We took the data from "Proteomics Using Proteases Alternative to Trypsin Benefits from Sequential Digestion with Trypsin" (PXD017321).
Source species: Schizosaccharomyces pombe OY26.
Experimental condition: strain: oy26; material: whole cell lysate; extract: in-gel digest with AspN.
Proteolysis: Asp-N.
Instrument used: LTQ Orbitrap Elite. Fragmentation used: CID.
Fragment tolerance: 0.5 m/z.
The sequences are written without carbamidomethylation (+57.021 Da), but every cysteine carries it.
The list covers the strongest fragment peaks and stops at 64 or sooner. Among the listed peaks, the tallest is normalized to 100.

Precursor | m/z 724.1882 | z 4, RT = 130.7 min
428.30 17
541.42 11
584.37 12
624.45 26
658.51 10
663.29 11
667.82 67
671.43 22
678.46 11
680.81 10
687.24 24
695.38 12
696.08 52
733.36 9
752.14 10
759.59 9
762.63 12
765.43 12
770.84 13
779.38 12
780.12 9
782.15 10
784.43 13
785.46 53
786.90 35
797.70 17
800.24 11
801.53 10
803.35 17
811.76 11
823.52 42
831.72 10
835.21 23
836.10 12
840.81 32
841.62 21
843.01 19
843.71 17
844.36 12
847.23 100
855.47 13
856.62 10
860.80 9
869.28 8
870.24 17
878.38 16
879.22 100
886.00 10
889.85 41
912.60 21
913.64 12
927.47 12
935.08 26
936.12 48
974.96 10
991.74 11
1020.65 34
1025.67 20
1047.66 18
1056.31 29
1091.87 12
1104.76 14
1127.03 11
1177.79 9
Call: DLKALTAAAGIIAIKRIFNEISPLNKL, 0.99
Calculated monoisotopic mass: 2892.7164 Da
Precursor mass error: +2.5 ppm
Explained intensity: 24%
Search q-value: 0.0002
Observed mass: 2892.724 Da
Stretches of unproven order: D1-A4, I12-A13, K15-I17, F18-I21, P23-L27
Peak annotations: 428.30 (b4) | 541.42 (b5) | 584.37 (y5) | 624.45 (b6-H2O) | 671.43 (y6) | 695.38 (b7-H2O) | 784.43 (b8 or y7) | 785.46 (y22(3+)) | 786.90 (y13(2+)) | 843.01 (y14(2+)) | 855.47 (b9) | 860.80 (b17(2+)) | 912.60 (b10) | 935.08 (y16(2+)) | 1025.67 (b11) | 1127.03 (y21(2+))